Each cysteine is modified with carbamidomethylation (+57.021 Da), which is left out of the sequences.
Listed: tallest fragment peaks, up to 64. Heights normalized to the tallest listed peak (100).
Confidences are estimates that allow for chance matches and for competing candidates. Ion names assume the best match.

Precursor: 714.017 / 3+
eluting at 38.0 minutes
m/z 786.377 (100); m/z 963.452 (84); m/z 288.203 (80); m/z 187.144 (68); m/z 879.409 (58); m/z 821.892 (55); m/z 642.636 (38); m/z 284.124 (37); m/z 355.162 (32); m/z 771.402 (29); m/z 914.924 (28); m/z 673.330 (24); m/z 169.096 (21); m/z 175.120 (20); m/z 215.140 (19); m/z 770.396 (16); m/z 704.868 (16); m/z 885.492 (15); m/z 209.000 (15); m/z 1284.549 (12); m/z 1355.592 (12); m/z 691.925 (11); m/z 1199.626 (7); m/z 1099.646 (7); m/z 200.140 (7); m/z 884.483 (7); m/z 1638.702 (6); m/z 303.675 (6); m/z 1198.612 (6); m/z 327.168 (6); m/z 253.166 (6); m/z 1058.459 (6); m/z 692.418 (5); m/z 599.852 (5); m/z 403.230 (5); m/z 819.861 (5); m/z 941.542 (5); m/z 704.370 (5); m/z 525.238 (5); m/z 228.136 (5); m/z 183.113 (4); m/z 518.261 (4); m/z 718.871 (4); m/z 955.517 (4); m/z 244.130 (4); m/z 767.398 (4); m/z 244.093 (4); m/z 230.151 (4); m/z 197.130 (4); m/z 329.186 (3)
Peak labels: y1 +R at 175.120, y2 +L at 288.203, y3 +D at 403.230, y4 +D at 518.261, y12++ at 673.330, y14++ +PE at 786.377, y15++ +A at 821.892, y16++ +D at 879.409, y17++ +A at 914.924, y18++ +P at 963.452, y18+++ at 642.636, b2 +TL at 215.140, b2-H2O at 197.130, a2 at 187.144, PA internal at 169.096, PAD internal at 284.124, PADA internal at 355.162
Proposed sequence: TLPADAPEPFRGPASDDDLR [0.99]
Mods: none
Elemental formula: C92H142N26O33
Calculated mass: 2139.0233 Da
Bonds covered: 10 of 19
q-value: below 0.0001
Order not shown by the fragments: T1-L2, P7-E8, P9-D16

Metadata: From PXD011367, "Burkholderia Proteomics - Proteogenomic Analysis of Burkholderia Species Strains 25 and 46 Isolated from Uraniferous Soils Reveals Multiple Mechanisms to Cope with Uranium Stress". Source organism: Burkholderia sp. H5.7(2011). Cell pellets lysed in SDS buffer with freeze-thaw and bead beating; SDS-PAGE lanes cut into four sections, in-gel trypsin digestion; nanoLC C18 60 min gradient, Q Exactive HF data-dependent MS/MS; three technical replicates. Conditions of this sample: strain: SRS-46; genome: SAMN08567954; material: cells; treatment: uranyl nitrate; dose: 1000 µM uranium; time: 1 day; medium: 4 M medium with 0.04% yeast extract. The peptides result from digestion with trypsin.